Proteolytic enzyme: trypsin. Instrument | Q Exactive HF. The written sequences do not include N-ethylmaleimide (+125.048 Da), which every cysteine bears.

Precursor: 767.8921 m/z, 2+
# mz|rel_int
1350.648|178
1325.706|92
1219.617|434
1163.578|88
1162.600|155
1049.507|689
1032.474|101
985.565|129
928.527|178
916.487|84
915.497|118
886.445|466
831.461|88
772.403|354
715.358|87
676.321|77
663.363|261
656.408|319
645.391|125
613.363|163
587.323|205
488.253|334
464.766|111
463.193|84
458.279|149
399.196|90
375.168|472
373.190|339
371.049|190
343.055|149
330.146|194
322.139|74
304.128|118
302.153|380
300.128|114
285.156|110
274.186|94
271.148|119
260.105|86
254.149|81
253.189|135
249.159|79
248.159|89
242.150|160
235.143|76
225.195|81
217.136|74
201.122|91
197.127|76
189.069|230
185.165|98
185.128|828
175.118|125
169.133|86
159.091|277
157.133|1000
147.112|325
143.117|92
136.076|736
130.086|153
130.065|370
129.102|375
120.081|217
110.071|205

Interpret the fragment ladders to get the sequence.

The uncharged mass of the precursor at m/z 767.8921 (2+) is 1533.770 Da.

y ladder, read from the C-terminal end, beginning with water plus a proton (19.018):
y1 147.112: +128.094 = K
y2 375.168: +228.056 = C(+125.05)
y3 488.253: +113.085 = L/I
y4 587.323: +99.070 = V
y6 772.403: +185.080 = perhaps A + N, or G + Q (order unknown)
y7 886.445: +114.042 = N
y8 1049.507: +163.062 = Y
y9 1162.600: +113.093 = L/I
y10 1219.617: +57.017 = G
y11 1350.648: +131.031 = M
Spacing between the final y ion and MH+: 184.13 = perhaps A + L/I (order unknown)

The b ions, taken from the N-terminus, build up from a proton (1.007):
b2 185.128: +184.121 = perhaps A + L/I (order unknown)
b4 373.190: +188.062 = perhaps G + M, or S + T (order unknown)

Putting the steps together: <184.121>MGLYN<185.080>VLCK. This is not a full sequence. Each L may be isoleucine.

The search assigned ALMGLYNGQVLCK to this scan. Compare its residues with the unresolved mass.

AL weighs 184.121, for the gap of 184.121.
GQ weighs 185.080, for the gap of 185.080.
Calculated mass 1533.768 Da; observed 1533.770 Da.

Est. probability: 0.99
Ion assignments:
129.102	y1-H2O
130.086	y1-NH3
136.076	imm. Y
147.112	y1
157.133	a2
185.128	b2
189.069	MG internal
285.156	GQV internal
300.128	NGQ internal
302.153	LMG internal
373.190	b4
375.168	y2
399.196	NGQV internal
463.193	YNGQ internal
488.253	y3
587.323	y4
772.403	y6
886.445	y7
1032.474	y8-NH3
1049.507	y8
1162.600	y9
1219.617	y10
1350.648	y11